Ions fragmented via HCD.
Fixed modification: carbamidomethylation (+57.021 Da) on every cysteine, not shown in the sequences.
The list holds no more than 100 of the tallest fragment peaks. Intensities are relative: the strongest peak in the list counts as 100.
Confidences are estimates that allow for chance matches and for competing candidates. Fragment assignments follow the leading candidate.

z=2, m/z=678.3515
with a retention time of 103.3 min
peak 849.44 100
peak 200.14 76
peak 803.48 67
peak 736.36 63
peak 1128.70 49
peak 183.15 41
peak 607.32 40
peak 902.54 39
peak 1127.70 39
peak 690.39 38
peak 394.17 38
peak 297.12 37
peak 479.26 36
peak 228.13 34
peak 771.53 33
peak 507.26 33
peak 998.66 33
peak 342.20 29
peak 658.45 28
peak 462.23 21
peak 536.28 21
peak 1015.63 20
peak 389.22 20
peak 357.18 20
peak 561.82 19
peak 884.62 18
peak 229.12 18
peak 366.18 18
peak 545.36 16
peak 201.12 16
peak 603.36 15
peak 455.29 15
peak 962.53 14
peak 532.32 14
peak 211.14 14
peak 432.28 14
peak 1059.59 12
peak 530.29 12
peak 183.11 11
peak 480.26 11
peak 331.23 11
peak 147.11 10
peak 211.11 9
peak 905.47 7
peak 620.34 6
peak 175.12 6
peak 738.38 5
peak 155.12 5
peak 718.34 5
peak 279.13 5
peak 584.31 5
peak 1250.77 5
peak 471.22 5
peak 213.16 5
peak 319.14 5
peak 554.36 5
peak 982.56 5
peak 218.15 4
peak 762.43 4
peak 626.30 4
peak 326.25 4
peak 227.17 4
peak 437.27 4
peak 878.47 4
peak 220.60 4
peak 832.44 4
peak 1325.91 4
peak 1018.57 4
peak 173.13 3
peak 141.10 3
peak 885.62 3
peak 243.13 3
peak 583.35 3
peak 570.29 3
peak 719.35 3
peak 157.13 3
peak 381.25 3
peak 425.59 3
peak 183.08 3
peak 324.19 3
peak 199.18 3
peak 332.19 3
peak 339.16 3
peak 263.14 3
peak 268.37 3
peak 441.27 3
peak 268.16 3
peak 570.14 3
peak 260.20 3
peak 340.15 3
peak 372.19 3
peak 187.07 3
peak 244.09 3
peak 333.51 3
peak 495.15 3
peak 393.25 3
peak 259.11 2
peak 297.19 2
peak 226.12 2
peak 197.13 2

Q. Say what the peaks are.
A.
- 147.11: y1
- 218.15: y2
- 332.19: y3
- 389.22: y4
- 536.28: y5
- 607.32: y6
- 736.36: y7
- 849.44: y8
- 962.53: y9
- 1059.59: y10
- 530.29: y10²⁺
- 183.08: b2
- 297.12: b3
- 394.17: b4
- 507.26: b5
- 620.34: b6
- 200.14: y2-H2O
- 201.12: y2-NH3
- 372.19: y4-NH3
- 718.34: y7-H2O
- 366.18: a4
- 479.26: a5
- 319.14: int. FGN

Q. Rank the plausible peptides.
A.
1. (-17.03)-QANPILEAFGNAK (probable)
2. (-17.03)-QANPLLEAFGNAK (unlikely)